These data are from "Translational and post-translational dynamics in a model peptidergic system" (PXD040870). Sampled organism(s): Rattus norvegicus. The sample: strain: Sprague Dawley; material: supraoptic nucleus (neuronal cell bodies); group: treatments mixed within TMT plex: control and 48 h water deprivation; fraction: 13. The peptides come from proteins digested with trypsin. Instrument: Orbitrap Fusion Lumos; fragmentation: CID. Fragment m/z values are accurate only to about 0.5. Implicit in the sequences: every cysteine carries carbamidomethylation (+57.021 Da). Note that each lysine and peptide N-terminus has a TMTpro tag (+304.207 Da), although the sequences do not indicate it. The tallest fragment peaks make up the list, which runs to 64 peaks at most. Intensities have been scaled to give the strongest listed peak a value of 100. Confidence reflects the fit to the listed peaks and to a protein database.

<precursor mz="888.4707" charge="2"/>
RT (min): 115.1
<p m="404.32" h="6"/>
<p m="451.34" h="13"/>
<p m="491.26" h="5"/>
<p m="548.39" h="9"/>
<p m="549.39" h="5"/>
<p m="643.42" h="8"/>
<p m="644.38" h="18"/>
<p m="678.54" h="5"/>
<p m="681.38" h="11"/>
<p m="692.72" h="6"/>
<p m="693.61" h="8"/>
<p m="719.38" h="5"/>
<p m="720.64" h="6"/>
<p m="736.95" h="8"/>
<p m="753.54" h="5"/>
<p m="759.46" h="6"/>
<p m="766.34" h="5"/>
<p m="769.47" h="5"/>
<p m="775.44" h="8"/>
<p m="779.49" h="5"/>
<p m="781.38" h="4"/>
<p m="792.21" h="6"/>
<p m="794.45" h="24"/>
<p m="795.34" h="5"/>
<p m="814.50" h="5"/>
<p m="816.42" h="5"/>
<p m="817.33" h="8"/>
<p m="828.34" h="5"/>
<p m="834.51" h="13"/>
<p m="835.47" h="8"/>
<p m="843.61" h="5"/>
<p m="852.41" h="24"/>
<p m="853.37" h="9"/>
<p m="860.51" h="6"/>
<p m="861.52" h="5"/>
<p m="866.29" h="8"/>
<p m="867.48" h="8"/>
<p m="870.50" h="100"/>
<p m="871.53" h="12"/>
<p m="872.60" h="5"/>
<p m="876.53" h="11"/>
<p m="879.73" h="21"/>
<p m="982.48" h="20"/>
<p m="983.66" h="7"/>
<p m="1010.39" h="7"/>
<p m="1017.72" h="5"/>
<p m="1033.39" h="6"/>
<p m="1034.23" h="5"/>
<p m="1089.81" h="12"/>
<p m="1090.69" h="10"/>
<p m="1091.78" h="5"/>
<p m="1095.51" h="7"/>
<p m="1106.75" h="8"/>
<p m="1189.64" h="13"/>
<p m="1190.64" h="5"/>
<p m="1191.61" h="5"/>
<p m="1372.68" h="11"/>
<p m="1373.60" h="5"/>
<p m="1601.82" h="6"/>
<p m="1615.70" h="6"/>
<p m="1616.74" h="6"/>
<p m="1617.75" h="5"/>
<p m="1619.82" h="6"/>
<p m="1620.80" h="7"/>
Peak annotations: 794.45 b_4, 879.73 precursor-H2O^2, 982.48 y_8, 681.38 b_3, 1372.68 y_11, 548.39 y_9^2, 867.48 y_7-H2O, 983.66 y_8+i, 1095.51 y_9, 404.32 b_1, 1601.82 b_11, 766.34 a_4, 795.34 b_4+i, 1373.60 y_11+i, 491.26 y_4-NH3
Rank 1: VNYLPFTEAFDR [fairly high]
Modified residues: only the fixed ones
Molecular formula: C77[13C]7H123N17[15N]2O23
Monoisotopic mass: 1774.9215 Da
Error: +3.0 ppm
Matched intensity: 24%
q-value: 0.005
Observed mass: 1774.927 Da